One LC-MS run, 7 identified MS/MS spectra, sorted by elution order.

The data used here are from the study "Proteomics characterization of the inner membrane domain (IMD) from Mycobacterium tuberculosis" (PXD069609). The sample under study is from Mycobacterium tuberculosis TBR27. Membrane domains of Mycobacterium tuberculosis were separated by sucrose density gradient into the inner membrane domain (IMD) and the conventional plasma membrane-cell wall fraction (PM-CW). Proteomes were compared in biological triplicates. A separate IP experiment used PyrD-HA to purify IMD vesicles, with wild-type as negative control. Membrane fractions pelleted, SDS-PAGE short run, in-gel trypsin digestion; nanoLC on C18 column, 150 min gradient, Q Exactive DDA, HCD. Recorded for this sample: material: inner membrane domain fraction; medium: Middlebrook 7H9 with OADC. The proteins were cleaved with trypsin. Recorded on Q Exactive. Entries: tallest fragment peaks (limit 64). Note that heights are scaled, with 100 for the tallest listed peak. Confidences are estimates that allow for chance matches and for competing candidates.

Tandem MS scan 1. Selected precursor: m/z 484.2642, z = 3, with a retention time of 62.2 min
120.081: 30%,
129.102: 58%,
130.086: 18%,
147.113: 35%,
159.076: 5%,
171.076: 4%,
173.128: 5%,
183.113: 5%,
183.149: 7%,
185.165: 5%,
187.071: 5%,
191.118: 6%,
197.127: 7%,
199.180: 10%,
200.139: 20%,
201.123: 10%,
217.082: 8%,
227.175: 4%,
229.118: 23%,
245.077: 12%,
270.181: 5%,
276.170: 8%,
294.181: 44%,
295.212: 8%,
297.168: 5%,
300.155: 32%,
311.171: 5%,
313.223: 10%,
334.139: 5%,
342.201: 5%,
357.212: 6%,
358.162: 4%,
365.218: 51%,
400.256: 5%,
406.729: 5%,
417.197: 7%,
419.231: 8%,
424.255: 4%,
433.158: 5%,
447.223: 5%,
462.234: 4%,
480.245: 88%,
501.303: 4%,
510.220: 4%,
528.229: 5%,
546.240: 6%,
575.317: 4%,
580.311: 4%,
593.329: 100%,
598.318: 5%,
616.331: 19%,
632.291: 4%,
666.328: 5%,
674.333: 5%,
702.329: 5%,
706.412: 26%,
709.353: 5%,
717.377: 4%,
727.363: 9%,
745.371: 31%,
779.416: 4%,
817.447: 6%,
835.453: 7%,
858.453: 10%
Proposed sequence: AKLSTDELLDAFK - 99%
Protein: Large ribosomal subunit protein bL12 (rplL, P9WHE3)
Organism: Mycobacterium tuberculosis
Peak annotations: {"120.081": "imm(F)", "129.102": "y1-18", "130.086": "y1-17", "147.113": "y1", "159.076": "internal-DA-28", "173.128": "internal-LS-28", "183.113": "y3^2+", "187.071": "internal-DA", "199.180": "internal-LL-28", "200.139": "b2", "201.123": "internal-LS", "217.082": "internal-TD", "227.175": "internal-LL", "229.118": "internal-LD", "245.077": "internal-DE", "276.170": "y2-18", "294.181": "y2", "295.212": "b3-18", "297.168": "y5^2+", "300.155": "b6-17^2+", "313.223": "b3", "334.139": "internal-DAF", "342.201": "internal-LLD", "358.162": "internal-DEL", "365.218": "y3", "400.256": "b4", "417.197": "internal-LSTD", "433.158": "internal-STDE", "447.223": "internal-LDAF", "462.234": "y4-18", "480.245": "y4", "501.303": "b5", "575.317": "y5-18", "593.329": "y5", "598.318": "b6-18", "616.331": "b6", "706.412": "y6", "717.377": "a7", "727.363": "b7-18", "745.371": "b7", "817.447": "y7-18", "835.453": "y7", "858.453": "b8"}

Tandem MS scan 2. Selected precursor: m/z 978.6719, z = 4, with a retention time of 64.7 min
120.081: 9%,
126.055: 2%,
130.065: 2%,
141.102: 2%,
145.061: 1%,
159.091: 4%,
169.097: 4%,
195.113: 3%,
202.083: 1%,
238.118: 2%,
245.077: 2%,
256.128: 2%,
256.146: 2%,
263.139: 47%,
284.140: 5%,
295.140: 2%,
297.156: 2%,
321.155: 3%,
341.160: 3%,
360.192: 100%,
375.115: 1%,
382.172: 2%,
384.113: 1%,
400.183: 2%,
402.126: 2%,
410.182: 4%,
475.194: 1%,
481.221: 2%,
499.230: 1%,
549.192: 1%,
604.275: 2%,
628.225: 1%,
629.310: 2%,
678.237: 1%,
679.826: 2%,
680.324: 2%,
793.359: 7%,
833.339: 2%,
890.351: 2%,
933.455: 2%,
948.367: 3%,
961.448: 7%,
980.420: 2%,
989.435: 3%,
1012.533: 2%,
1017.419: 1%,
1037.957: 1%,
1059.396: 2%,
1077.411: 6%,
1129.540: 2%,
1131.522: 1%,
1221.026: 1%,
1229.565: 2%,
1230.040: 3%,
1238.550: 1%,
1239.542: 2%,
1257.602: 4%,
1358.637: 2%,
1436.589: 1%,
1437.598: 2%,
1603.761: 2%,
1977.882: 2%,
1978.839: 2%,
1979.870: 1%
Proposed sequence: SGGFGSGSRPAPAQTSSASGDDPWGSAPASGSFGGGDDEPPF - 90%
Peak annotations: {"120.081": "imm(F)", "141.102": "internal-PA-28", "145.061": "b2", "159.091": "imm(W)", "169.097": "internal-PA", "195.113": "internal-PP", "202.083": "b3", "238.118": "internal-SAP-18", "245.077": "internal-DE", "256.128": "internal-SAP", "256.146": "internal-PW-28", "263.139": "y2", "284.140": "internal-PW", "297.156": "internal-PAQ", "341.160": "internal-PWG", "360.192": "y3", "375.115": "internal-SGDD", "400.183": "internal-PASGS", "475.194": "b6-18", "481.221": "b11^2+", "499.230": "internal-PWGSA", "629.310": "b14^2+", "679.826": "b15^2+", "680.324": "b15^2+ isotope", "793.359": "b9", "833.339": "y8", "890.351": "y9", "933.455": "a11", "961.448": "b11", "980.420": "b22-18^2+", "989.435": "b22^2+", "1037.957": "b23^2+", "1129.540": "b13", "1230.040": "b27-17^2+", "1238.550": "b27^2+", "1257.602": "b14", "1358.637": "b15", "1436.589": "y15", "1437.598": "y15 isotope", "1603.761": "b18", "1977.882": "b22"}

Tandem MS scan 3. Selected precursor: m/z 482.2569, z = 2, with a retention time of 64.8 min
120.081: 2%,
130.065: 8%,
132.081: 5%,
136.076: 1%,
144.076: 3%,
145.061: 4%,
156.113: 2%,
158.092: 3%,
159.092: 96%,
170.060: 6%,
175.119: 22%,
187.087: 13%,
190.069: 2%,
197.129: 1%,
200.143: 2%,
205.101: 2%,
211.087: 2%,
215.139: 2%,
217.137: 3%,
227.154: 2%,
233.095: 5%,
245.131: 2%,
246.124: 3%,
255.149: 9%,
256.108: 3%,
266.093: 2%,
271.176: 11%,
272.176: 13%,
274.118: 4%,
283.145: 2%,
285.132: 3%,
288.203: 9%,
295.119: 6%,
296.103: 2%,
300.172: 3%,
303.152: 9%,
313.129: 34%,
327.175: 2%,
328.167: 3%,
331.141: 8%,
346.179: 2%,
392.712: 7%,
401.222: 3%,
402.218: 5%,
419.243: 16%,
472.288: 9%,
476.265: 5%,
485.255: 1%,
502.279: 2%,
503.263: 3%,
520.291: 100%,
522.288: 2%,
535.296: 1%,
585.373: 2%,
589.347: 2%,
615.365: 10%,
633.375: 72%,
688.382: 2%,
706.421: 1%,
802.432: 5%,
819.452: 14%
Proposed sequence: GSWLTMIR - 99%
Protein: Putative membrane protein insertion efficiency factor (Rv3922c, P9WFL9)
Organism: Mycobacterium tuberculosis
Peak annotations: {"145.061": "b2", "158.092": "y1-17", "159.092": "imm(W)", "175.119": "y1", "197.129": "internal-LT-18", "205.101": "internal-TM-28", "215.139": "internal-LT", "217.137": "internal-MI-28", "233.095": "internal-TM", "245.131": "internal-MI", "246.124": "internal-SW-28", "256.108": "internal-SW-18", "271.176": "y2-17", "272.176": "internal-WL-28", "274.118": "internal-SW", "288.203": "y2", "300.172": "internal-WL", "313.129": "b3-18", "328.167": "internal-LTM-18", "331.141": "b3", "346.179": "internal-LTM", "401.222": "y6-18^2+", "402.218": "y3-17", "419.243": "y3", "502.279": "y4-18", "503.263": "y4-17", "520.291": "y4", "615.365": "y5-18", "633.375": "y5", "802.432": "y6-17", "819.452": "y6"}

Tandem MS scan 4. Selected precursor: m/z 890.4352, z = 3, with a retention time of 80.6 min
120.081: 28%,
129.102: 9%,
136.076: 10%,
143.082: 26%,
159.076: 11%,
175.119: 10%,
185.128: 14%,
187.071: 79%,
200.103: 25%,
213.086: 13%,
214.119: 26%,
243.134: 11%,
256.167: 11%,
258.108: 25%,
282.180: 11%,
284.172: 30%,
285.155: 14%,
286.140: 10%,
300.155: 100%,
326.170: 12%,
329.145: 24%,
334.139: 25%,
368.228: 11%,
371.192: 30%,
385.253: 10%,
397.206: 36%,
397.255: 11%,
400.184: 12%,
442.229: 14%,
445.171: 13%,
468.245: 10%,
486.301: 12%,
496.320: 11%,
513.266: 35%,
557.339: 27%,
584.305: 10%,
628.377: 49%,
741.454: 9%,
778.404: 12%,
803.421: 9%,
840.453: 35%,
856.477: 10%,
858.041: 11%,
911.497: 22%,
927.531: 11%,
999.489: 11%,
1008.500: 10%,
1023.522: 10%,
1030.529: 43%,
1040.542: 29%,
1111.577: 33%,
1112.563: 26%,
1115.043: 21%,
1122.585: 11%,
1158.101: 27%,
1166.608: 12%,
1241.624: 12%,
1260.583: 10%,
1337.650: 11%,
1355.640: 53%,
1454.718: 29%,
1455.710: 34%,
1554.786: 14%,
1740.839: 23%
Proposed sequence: GELAAAAAQFGEVVDEAEASQEVLHK - 99%
Peak annotations: {"120.081": "imm(F)", "129.102": "y1-18", "143.082": "internal-AA", "159.076": "a2", "185.128": "internal-LA", "187.071": "b2", "200.103": "internal-AQ", "214.119": "internal-AAA", "243.134": "internal-EL", "256.167": "internal-LAA", "258.108": "internal-QE", "284.172": "y2", "285.155": "internal-AAAA", "286.140": "internal-GEV", "300.155": "b3", "334.139": "internal-FGE", "371.192": "b4", "397.255": "y3", "442.229": "b5", "496.320": "y4", "513.266": "b6", "584.305": "b7", "840.453": "y7", "911.497": "y8", "1040.542": "y9", "1111.577": "y10", "1112.563": "y10 isotope", "1355.640": "y12", "1454.718": "y13", "1455.710": "y13 isotope"}

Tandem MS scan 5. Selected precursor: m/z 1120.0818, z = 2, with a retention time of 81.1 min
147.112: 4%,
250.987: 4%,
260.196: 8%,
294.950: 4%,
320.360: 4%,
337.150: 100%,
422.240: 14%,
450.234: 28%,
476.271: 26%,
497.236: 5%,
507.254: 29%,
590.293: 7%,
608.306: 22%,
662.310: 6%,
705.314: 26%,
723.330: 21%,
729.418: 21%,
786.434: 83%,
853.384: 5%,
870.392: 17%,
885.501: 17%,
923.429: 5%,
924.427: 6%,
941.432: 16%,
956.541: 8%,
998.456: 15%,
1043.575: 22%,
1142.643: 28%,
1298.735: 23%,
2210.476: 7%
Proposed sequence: [Gln->pyro-Glu]-QPQLGTDFAGVVSAVGPGVSELK - 99%
Protein: Mycocerosic acid synthase-like polyketide synthase (pks5, O53901)
Organism: Mycobacterium tuberculosis
Peak annotations: {"147.112": "y1", "260.196": "y2", "337.150": "b3", "422.240": "a4", "450.234": "b4", "476.271": "y4", "507.254": "b5", "590.293": "b6-18", "608.306": "b6", "705.314": "b7-18", "723.330": "b7", "729.418": "y7", "786.434": "y8", "853.384": "b8-17", "870.392": "b8", "885.501": "y9", "923.429": "b9-18", "924.427": "b9-18 isotope", "941.432": "b9", "956.541": "y10", "998.456": "b10", "1043.575": "y11", "1142.643": "y12", "1298.735": "y14"}

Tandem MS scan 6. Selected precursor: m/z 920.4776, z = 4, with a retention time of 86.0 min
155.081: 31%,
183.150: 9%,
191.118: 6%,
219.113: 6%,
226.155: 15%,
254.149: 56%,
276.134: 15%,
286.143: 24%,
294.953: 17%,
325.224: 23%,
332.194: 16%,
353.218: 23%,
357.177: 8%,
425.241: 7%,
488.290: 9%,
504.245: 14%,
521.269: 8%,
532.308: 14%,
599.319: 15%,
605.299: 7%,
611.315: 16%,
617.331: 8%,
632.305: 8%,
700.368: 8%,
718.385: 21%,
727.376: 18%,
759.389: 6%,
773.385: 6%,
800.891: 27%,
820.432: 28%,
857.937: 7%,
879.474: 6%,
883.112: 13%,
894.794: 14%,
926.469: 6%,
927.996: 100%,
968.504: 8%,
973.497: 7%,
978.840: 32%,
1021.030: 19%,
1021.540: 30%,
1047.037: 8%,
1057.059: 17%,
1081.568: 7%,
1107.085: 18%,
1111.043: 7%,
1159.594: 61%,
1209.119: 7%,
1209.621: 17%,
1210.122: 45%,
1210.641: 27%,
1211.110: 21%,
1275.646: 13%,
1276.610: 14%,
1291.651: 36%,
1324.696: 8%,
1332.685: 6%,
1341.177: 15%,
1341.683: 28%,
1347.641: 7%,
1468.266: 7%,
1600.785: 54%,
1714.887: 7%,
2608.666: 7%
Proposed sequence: GDLAFAGLPGVVYTPEAGLHLPGVAFGHDWLTGTSR - 90%
Protein: Alpha/beta hydrolase (A4S10_03592, A0A045IU89)
Organism: Mycobacterium tuberculosis
Peak annotations: {"254.149": "internal-PGV", "276.134": "internal-FAG", "286.143": "b3", "332.194": "internal-LAF", "353.218": "internal-PGVV", "357.177": "b4", "504.245": "b5", "521.269": "y5", "605.299": "internal-PEAGLH", "617.331": "y6-17", "632.305": "b7", "727.376": "b8-18", "773.385": "y22^3+", "800.891": "y15^2+", "820.432": "y7", "973.497": "y18-18^2+", "978.840": "y28^3+", "1111.043": "y21^2+", "1159.594": "y22^2+", "1210.122": "y23^2+", "1210.641": "y23^2+ isotope", "1275.646": "b26^2+", "1276.610": "y11", "1291.651": "y24^2+", "1332.685": "y25-17^2+", "1341.177": "y25^2+", "1341.683": "y25^2+ isotope", "1347.641": "y12", "1600.785": "y15"}

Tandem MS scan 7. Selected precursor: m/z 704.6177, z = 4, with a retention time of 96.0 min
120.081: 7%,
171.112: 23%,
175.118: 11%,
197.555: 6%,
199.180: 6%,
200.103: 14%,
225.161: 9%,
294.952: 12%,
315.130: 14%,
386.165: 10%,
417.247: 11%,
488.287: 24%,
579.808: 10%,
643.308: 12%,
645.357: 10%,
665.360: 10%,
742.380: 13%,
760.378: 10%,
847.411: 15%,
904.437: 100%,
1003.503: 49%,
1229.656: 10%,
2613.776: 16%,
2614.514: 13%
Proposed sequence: VAVFAVGEKADAAVAAGADVVGSDDLIER - 90%
Protein: Large ribosomal subunit protein uL1 (rplA, P9WHC7)
Organism: Mycobacterium tuberculosis
Peak annotations: {"120.081": "imm(F)", "171.112": "b2", "175.118": "y1", "200.103": "internal-AAG", "315.130": "internal-AGAD", "417.247": "b4", "488.287": "b5", "579.808": "b12^2+", "645.357": "y5", "742.380": "y6-18", "760.378": "y6", "847.411": "y7", "904.437": "y8", "1003.503": "y9", "1229.656": "b13"}